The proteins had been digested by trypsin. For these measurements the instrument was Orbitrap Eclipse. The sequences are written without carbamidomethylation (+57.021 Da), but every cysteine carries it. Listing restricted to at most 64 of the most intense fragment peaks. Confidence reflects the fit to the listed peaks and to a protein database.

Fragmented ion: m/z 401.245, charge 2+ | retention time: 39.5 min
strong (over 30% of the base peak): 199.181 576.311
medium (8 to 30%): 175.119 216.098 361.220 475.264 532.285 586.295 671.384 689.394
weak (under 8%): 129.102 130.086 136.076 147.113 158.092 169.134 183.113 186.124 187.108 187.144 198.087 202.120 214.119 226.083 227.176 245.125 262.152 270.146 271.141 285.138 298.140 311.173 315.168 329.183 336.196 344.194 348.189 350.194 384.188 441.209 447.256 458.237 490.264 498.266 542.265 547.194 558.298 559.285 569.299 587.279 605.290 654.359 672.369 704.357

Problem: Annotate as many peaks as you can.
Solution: {"147.11": "y1", "348.19": "y4", "447.26": "y5", "227.18": "b2", "129.10": "y1-H2O", "130.09": "y1-NH3", "558.30": "y6-NH3", "671.38": "y7-NH3", "336.20": "y7-NH3++", "199.18": "a2", "214.12": "int(VGG)"}

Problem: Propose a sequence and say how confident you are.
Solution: LLQVGGSK - 95%
Probably mixed in: LLTNVSR/2 at m/z 401.74, with y1 175.12, y2 262.15, y3 361.22, y4 475.26, y5 576.31, y6 689.39